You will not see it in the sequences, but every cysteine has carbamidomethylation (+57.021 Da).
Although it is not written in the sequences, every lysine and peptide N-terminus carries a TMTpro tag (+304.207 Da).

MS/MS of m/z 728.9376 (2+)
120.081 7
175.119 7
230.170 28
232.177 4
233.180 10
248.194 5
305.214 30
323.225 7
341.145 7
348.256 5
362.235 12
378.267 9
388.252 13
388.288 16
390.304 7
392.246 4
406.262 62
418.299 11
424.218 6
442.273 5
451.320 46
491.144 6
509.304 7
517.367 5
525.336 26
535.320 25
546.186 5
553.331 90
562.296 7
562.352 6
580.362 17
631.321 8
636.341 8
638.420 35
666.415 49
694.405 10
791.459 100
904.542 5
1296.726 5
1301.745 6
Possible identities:
1. TFIPNEK (0.99)
Modifications: only the fixed ones; Formula: C55[13C]14H111N11[15N]4O18; Calculated mass: 1455.8583 Da; Bond coverage: 6 of 6; Residues the ladder does not order: none
Peak identities:
m/z 120.081: imm. F
m/z 305.214: cleaved tag
m/z 341.145: internal-PNE
m/z 378.267: a1
m/z 406.262: b1
m/z 451.320: y1
m/z 525.336: a2
m/z 535.320: b2-H2O
m/z 553.331: b2
m/z 562.352: y2-H2O
m/z 580.362: y2
m/z 638.420: a3
m/z 666.415: b3
m/z 694.405: y3
m/z 791.459: y4
m/z 904.542: y5

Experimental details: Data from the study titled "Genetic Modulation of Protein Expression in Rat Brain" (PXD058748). Taxonomy: Rattus norvegicus. Sample details: material: whole brain. Digestion was done with trypsin. Tandem mass spectra were obtained on Orbitrap Fusion by means of HCD fragmentation.